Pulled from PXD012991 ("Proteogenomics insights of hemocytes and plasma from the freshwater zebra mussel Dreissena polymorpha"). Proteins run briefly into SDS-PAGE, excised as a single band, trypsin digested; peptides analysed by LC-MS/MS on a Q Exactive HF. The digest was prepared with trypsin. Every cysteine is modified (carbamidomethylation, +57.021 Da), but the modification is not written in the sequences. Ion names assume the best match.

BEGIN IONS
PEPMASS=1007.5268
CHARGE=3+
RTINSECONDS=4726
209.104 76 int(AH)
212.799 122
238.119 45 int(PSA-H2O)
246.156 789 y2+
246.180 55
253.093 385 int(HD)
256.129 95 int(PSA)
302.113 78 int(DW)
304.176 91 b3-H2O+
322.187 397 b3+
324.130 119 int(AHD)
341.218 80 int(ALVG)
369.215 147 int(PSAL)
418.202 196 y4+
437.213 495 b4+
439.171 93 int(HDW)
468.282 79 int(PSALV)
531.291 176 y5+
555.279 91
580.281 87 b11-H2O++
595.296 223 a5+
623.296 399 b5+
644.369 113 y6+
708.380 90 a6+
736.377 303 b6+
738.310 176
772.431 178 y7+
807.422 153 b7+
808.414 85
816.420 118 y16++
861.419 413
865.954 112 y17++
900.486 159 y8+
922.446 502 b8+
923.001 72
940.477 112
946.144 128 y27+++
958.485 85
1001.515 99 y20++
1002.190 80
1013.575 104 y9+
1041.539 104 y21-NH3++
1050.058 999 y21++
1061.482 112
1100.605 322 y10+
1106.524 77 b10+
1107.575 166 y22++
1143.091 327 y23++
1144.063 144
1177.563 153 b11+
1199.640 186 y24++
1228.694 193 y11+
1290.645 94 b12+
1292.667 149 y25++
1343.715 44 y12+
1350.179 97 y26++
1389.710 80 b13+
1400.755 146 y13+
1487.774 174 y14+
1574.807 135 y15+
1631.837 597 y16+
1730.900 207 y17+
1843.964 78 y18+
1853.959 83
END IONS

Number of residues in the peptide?
Residue count: 29.

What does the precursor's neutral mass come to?
Take the m/z, subtract 1.00728, multiply what remains by 3, and you get 3019.559 Da.

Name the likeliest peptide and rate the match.
LAHDWLADPSALVGSSGDKSLQQILGDAR
Confidence: 90%